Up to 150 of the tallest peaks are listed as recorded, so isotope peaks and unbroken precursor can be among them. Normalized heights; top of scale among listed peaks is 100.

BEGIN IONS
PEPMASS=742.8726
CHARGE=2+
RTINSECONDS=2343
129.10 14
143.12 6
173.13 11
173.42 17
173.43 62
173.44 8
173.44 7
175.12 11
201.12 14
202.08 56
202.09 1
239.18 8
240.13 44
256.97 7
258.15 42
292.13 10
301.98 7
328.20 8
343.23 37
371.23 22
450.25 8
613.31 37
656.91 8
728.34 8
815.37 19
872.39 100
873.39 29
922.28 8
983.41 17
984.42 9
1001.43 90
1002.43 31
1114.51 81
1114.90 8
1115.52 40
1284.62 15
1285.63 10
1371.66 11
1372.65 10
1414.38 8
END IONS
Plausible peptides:
  ISGLLEGSDYQFR | 99%
Modified residues: none
Theoretical neutral mass: 1483.7307 Da
Precursor error: -0.0 ppm
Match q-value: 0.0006
Order taken from the database: Q11-F12
Labelled peaks: 175.12 -> y1+ | 450.25 -> y3+ | 613.31 -> y4+ | 728.34 -> y5+ | 815.37 -> y6+ | 872.39 -> y7+ | 1001.43 -> y8+ | 1114.51 -> y9+ | 1284.62 -> y11+ | 1371.66 -> y12+ | 201.12 -> b2+ | 258.15 -> b3+ | 371.23 -> b4+ | 983.41 -> y8-H2O+ | 240.13 -> b3-H2O+ | 173.13 -> a2+ | 343.23 -> a4+ | 292.13 -> internal YQ | 873.39 -> y7+ M+1 | 984.42 -> y8-H2O+ M+1 | 1002.43 -> y8+ M+1 | 1115.52 -> y9+ M+1 | 1285.63 -> y11+ M+1

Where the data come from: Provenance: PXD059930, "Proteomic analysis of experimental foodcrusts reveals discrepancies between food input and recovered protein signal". Protease used: trypsin. Instrument: Orbitrap Fusion; fragmentation: HCD.